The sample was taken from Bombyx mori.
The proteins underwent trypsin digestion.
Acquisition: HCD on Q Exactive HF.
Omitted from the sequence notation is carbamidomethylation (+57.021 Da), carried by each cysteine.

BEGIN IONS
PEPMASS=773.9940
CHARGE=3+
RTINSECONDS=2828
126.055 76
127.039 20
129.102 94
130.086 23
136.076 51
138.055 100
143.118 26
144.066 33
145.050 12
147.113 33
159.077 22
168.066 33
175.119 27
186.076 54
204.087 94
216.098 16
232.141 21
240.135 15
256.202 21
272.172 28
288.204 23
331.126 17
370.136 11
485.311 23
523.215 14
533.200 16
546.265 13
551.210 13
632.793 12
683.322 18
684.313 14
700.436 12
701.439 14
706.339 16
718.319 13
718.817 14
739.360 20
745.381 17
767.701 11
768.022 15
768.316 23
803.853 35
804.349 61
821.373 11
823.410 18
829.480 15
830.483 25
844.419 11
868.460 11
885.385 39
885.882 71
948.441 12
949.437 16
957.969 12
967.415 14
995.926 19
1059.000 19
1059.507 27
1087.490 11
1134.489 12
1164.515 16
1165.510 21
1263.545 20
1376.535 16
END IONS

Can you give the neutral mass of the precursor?
A neutral mass of 2318.960 Da follows from (m/z − 1.00728) × 3.

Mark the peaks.
Imm-Y 136.076, b2 159.077, y1 175.119, b3 216.098, y2 232.141, b4 331.126, b5-H2O 370.136, a6 523.215, b6-H2O 533.200, y5 546.265, b6 551.210, y6 683.322, y14(2+) 718.319, y14(2+)+i 718.817, parent-NH3(3+) 768.316, y16(2+) 803.853, y16(2+)+i 804.349, y17(2+) 885.385, y17(2+)+i 885.882, y9 948.441, y11 1164.515, y11+i 1165.510

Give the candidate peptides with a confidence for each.
TGGDGYYGNGDVSEGAHHAENGR
P(correct): 0.99

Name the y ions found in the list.
y1, y2, y5, y6, y9, y11, y14, y16 and y17.

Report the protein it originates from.
Glycosyl-phosphatidyl-inositol-anchored protein (693083, Q2F695), residues 548 to 570.

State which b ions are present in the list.
b2, b3, b4 and b6.